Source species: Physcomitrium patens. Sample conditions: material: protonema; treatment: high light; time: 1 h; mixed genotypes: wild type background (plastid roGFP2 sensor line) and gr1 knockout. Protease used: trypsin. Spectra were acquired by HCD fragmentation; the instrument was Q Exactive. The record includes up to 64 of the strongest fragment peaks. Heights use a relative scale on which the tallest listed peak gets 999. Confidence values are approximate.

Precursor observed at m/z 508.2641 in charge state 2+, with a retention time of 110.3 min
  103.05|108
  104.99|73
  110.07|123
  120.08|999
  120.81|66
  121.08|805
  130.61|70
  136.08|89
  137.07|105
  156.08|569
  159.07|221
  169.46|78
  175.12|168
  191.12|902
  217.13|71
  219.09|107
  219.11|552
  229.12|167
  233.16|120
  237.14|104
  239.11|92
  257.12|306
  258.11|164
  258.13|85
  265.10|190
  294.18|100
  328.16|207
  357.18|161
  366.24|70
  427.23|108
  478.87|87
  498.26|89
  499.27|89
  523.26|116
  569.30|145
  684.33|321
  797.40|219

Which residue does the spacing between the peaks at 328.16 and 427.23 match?
Measured gap 99.07 versus residue mass 99.07: a match to valine (V).

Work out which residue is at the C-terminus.
That is histidine (H).

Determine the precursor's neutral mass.
1014.514 Da, obtained as 2 × (m/z − 1.00728).

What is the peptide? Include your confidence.
AFIDAAVATH, 99%

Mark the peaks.
imm(H) 110.07, imm(F) 120.08, y1 156.08, a2 191.12, b2 219.11, int ID 229.12, y2-H2O 239.11, y2 257.12, int DAA 258.11, y3 328.16, int DAAV 357.18, y4 427.23, y5 498.26, y6 569.30, y7 684.33, y8 797.40

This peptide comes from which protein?
Ribosomal protein L10e/L16 domain-containing protein (LOC112292063, A9TWJ0), residues 214 to 223; the same sequence is also encoded elsewhere (other genes: 2).